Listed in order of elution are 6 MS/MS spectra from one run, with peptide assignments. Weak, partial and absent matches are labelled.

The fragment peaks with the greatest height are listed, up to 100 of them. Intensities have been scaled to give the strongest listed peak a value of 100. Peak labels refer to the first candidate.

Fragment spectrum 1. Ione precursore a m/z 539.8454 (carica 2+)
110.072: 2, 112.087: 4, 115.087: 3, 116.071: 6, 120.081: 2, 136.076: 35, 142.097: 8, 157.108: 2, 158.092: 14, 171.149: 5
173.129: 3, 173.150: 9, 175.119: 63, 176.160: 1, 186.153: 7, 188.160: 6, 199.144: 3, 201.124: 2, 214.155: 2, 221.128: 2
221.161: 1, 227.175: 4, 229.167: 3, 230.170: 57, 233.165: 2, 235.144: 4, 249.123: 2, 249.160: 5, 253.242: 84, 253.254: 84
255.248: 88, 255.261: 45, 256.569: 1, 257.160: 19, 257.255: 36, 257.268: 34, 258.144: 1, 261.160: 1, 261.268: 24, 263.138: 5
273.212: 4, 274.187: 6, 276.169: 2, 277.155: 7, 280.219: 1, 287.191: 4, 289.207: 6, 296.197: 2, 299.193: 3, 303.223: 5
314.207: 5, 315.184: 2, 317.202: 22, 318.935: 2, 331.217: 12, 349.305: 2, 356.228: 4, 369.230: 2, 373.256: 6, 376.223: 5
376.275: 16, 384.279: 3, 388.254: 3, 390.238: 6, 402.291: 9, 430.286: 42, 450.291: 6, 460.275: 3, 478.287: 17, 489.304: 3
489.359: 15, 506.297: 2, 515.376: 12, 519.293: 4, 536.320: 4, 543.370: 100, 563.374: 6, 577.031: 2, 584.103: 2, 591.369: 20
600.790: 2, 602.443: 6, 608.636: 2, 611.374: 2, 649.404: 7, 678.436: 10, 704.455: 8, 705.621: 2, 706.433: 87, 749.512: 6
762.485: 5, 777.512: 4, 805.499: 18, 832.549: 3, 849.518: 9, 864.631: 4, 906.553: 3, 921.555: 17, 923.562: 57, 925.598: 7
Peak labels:
175.119 → y(1) +R
536.320 → y(4) +TLF
649.404 → y(5) +I
762.485 → y(6) +L
317.202 → b(1) +(+229.16)-S
430.286 → b(2) +L
543.370 → b(3) +I
157.108 → y(1)-H2O
158.092 → y(1)-NH3
519.293 → y(4)-NH3
289.207 → a(1)
402.291 → a(2)
515.376 → a(3)
112.087 → imm R-NH3
120.081 → imm F
230.170 → tag ion
Peptide candidates:
#1 (+229.16)-SLITLFR, probability 35%
#2 (+229.16)-SLLTIFR, probability 35%
I/L variants: identical fragment masses.

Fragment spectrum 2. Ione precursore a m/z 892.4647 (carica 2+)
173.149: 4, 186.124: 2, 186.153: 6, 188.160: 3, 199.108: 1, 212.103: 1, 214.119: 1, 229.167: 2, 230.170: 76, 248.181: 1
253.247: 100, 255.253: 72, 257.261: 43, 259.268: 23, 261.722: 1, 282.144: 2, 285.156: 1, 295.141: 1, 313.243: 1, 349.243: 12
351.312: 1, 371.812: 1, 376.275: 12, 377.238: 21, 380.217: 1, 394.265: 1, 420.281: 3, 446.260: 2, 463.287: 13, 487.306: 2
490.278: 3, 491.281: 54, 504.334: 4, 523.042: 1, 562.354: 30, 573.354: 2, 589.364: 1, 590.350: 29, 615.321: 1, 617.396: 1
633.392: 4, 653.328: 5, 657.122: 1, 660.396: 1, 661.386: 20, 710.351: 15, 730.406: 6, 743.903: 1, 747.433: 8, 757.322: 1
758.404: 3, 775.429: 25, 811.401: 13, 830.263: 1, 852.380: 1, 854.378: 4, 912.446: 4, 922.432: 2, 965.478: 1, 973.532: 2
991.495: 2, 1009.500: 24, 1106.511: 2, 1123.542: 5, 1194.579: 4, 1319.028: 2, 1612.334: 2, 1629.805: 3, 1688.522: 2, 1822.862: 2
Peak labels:
376.275 → y(1) +K[+229.1629]
504.334 → y(2) +Q
653.328 → y(3) +C[+45.9877]
710.351 → y(4) +G
811.401 → y(5) +T
912.446 → y(6) +T
1009.500 → y(7) +P
1123.542 → y(8) +N
1194.579 → y(9) +A
377.238 → b(1) +[+229.1629]-F
491.281 → b(2) +N
590.350 → b(3) +V
661.386 → b(4) +A
775.429 → b(5) +N
973.532 → b(7) +PT
487.306 → y(2)-NH3
991.495 → y(7)-H2O
1106.511 → y(8)-NH3
758.404 → b(5)-NH3
349.243 → a(1)
463.287 → a(2)
562.354 → a(3)
633.392 → a(4)
747.433 → a(5)
186.124 → int NV-CO
199.108 → int PT
212.103 → int NP
214.119 → int NV
285.156 → int NVA
230.170 → tag ion
Peptide candidates:
#1 [+229.1629]-FNVANPTTGC[+45.9877]QK[+229.1629], probability 90%

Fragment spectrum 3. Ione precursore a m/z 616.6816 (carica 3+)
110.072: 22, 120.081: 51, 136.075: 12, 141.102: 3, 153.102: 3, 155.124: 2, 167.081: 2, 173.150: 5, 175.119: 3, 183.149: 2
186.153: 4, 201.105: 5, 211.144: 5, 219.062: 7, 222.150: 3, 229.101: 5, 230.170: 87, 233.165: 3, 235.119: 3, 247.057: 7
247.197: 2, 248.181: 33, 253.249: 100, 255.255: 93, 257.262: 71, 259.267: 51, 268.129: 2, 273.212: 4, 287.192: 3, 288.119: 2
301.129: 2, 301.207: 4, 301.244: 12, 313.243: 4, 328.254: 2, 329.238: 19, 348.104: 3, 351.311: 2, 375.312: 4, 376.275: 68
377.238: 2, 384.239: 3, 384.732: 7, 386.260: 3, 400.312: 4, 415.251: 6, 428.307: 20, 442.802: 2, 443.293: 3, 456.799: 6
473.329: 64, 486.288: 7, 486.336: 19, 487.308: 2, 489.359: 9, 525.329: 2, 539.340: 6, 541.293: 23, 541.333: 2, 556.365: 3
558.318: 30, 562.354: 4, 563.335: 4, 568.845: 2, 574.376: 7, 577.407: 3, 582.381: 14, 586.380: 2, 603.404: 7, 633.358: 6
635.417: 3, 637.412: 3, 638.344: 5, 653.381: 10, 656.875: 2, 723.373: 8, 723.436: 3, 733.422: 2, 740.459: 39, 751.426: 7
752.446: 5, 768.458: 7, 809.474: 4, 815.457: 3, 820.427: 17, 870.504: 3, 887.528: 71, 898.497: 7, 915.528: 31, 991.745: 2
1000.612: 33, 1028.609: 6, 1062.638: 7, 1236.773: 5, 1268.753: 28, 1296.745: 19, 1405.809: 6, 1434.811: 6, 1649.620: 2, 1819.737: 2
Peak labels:
376.275 → y(1) +K[+229.1629]
473.329 → y(2) +P
574.376 → y(3) +T
723.373 → y(4) +C[+45.9877]
820.427 → y(5) +P
287.192 → b(1) +[+229.1629]-G
443.293 → b(2) +R
222.150 → b(2)^2+
558.318 → b(3) +D
768.458 → b(5) +PL
384.732 → b(5)^2+
915.528 → b(6) +F
1028.609 → b(7) +L
563.335 → b(8)^2+ +P
556.365 → y(3)-H2O
541.293 → b(3)-NH3
638.344 → b(4)-NH3
751.426 → b(5)-NH3
898.497 → b(6)-NH3
740.459 → a(5)
887.528 → a(6)
1000.612 → a(7)
348.104 → int PC[+45.9877]T
120.081 → imm F
230.170 → tag ion
Peptide candidates:
#1 [+229.1629]-GRDPLFLPC[+45.9877]TPK[+229.1629], probability 90%

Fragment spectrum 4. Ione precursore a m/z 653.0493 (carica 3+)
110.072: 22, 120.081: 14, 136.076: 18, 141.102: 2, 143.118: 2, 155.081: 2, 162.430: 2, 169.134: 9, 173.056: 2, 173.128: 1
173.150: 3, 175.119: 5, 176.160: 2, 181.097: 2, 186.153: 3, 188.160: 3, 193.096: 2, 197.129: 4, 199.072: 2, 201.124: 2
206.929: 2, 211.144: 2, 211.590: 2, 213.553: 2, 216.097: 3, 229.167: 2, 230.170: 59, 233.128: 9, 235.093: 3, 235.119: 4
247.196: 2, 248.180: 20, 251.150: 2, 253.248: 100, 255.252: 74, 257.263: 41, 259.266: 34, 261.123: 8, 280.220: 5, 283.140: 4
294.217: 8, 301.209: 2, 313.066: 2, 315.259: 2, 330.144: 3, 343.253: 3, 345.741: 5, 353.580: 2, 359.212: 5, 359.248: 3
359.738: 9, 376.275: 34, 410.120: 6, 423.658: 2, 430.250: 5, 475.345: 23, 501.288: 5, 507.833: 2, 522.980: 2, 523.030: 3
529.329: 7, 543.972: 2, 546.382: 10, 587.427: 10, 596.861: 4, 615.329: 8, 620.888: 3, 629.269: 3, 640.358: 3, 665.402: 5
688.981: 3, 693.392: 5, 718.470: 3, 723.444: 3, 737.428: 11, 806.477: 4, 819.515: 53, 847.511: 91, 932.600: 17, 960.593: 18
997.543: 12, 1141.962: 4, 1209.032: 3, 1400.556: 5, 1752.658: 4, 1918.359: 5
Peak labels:
376.275 → y(1) +K[+229.1629]
475.345 → y(2) +V
737.428 → y(4) +C[+45.9877]I
997.543 → y(6) +PY
587.427 → b(1) +[+229.1629]-K[+229.1629]
294.217 → b(1)^2+
718.470 → b(2) +M
359.738 → b(2)^2+
847.511 → b(3) +E
960.593 → b(4) +I
529.329 → b(5)^2+ +P
359.248 → y(1)-NH3
819.515 → a(3)
932.600 → a(4)
410.120 → int PYC[+45.9877]
136.076 → imm Y
230.170 → tag ion
Peptide candidates:
#1 [+229.1629]-K[+229.1629]MEIPYC[+45.9877]IVK[+229.1629], probability 90%

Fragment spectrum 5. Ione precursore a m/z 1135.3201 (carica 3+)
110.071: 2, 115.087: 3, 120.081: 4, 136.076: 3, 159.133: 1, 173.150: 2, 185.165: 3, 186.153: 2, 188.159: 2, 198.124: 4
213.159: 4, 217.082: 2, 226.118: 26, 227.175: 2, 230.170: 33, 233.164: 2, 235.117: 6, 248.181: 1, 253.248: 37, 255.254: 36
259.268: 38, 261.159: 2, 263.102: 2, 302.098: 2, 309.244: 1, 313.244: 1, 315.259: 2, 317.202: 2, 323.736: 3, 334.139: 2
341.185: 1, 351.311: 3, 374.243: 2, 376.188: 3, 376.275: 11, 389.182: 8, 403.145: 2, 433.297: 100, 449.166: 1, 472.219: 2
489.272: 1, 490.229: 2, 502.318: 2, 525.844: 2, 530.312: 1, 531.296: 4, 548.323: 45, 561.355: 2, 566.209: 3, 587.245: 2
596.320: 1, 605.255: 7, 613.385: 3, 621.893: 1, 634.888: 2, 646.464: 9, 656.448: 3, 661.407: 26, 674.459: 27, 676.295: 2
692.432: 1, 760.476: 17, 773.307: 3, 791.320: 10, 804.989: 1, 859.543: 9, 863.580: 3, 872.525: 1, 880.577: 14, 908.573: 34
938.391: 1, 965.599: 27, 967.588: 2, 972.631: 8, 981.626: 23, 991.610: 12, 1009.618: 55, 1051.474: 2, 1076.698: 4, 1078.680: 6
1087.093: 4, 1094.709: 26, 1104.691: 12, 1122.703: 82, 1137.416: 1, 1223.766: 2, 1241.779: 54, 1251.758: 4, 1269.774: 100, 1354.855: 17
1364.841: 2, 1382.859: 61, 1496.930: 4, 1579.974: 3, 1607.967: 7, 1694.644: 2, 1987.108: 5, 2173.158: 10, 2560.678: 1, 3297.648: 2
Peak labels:
376.275 → y(1) +K(+229.16)
433.297 → y(2) +G
317.202 → b(1) +(+229.16)-S
674.459 → b(2) +K(+229.16)
908.573 → b(4) +PH
1009.618 → b(5) +T
1122.703 → b(6) +L
1269.774 → b(7) +F
1382.859 → b(8) +L
1607.967 → b(10) +PQ
1987.108 → b(13) +YTD
2173.158 → b(15) +AD
1087.093 → b(15)^2+
530.312 → y(3)-NH3
656.448 → b(2)-H2O
991.610 → b(5)-H2O
1104.691 → b(6)-H2O
1251.758 → b(7)-H2O
1364.841 → b(8)-H2O
646.464 → a(2)
880.577 → a(4)
981.626 → a(5)
1094.709 → a(6)
1241.779 → a(7)
1354.855 → a(8)
1579.974 → a(10)
185.165 → int LV-CO
198.124 → int PQ-CO
213.159 → int LV
217.082 → int TD
226.118 → int PQ
227.175 → int IL
233.164 → int LF-CO
235.117 → int PH
261.159 → int LF
263.102 → int DF
302.098 → int DAD
334.139 → int ADF
374.243 → int LFL
376.188 → int DFI
389.182 → int PQY
403.145 → int TDAD
449.166 → int DADF
489.272 → int DFIL
490.229 → int PQYT
596.320 → int PHTLF
605.255 → int PQYTD
676.295 → int PQYTDA
110.071 → imm H
120.081 → imm F
136.076 → imm Y
230.170 → tag ion
Peptide candidates:
#1 (+229.16)-SK(+229.16)PHTLFLPQYTDADFILVVLNGK(+229.16), probability 99%
Mass error: -4.1 ppm
Explained intensity: 71%
Bond coverage: 12 of 23
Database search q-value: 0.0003
Protein's organism: Pisum sativum

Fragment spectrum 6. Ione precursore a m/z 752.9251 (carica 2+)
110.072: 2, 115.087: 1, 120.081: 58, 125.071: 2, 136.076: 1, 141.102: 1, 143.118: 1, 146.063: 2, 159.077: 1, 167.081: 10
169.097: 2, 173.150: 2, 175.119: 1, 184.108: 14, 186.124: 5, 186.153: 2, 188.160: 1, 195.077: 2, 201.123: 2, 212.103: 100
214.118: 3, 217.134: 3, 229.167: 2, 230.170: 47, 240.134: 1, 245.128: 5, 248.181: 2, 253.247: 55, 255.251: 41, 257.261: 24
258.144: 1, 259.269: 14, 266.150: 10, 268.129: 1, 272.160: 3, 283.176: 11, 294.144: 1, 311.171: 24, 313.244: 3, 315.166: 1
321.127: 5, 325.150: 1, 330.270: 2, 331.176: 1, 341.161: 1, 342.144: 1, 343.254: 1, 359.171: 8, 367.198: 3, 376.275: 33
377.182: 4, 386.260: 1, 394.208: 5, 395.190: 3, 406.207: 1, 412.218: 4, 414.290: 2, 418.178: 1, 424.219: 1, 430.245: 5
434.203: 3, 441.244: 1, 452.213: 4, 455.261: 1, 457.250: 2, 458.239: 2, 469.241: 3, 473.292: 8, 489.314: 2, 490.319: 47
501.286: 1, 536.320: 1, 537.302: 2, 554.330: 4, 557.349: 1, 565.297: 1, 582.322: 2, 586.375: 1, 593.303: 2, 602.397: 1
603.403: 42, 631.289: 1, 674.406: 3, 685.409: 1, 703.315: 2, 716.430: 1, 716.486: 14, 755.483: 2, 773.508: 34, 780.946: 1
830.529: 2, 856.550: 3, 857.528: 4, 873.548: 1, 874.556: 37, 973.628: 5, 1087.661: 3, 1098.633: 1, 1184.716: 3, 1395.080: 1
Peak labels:
376.275 → y(1) +K(+229.16)
490.319 → y(2) +N
603.403 → y(3) +L
716.486 → y(4) +L
773.508 → y(5) +G
874.556 → y(6) +T
973.628 → y(7) +V
1087.661 → y(8) +N
1184.716 → y(9) +P
321.127 → b(2) +(+42.01)-MF
418.178 → b(3) +P
631.289 → b(5) +NV
473.292 → y(2)-NH3
586.375 → y(3)-NH3
856.550 → y(6)-H2O
857.528 → y(6)-NH3
146.063 → a(1)
240.134 → int VTG-H2O
258.144 → int VTG
272.160 → int TGL
311.171 → int PNV
315.166 → int NVT
359.171 → int FPN
412.218 → int PNVT
458.239 → int FPNV
469.241 → int PNVTG
582.322 → int PNVTGL
120.081 → imm F
230.170 → tag ion
Peptide candidates:
#1 (+42.01)-MFPNVTGLLNK(+229.16), probability 99%
Mass error: +2.3 ppm
Explained intensity: 50%
Bond coverage: 9 of 10
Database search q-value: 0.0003

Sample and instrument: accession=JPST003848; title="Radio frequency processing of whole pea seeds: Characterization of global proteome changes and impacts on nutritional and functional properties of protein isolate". Sample origin: Lathyrus oleraceus subsp. oleraceus. Recorded for this sample: material: seed protein isolate. The sample was digested using trypsin. The instrument used was Q Exactive.